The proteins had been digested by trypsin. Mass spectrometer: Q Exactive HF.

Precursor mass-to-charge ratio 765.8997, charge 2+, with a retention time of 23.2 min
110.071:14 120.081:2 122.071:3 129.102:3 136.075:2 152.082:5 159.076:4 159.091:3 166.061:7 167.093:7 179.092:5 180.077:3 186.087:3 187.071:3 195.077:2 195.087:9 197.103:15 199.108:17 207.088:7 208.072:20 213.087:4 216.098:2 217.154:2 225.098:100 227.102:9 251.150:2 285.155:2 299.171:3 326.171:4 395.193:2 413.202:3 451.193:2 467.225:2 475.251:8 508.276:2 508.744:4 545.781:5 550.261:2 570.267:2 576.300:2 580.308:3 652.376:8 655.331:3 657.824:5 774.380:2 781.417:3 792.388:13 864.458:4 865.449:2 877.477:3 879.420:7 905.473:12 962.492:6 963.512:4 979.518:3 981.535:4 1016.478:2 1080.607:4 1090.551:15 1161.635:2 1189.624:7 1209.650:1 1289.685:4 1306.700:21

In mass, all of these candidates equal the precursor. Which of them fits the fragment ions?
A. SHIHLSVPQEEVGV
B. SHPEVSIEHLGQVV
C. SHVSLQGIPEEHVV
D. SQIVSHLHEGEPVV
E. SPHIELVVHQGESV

It is B, SHPEVSIEHLGQVV.

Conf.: very strong, 99%
Annotation:
217.154  y2
652.376  y6
781.417  y7
981.535  y9
1080.607  y10
1209.650  y11
1306.700  y12
225.098  b2
451.193  b4
550.261  b5
879.420  b8
1016.478  b9
508.744  b9++
657.824  b12++
877.477  y8-NH3
207.088  b2-H2O
197.103  a2
186.087  internal-GQ
199.108  internal-PE-CO
227.102  internal-PE
251.150  internal-HL
285.155  internal-GQV
299.171  internal-LGQ
326.171  internal-PEV
413.202  internal-PEVS
467.225  internal-SIEH
655.331  internal-PEVSIE
110.071  imm. H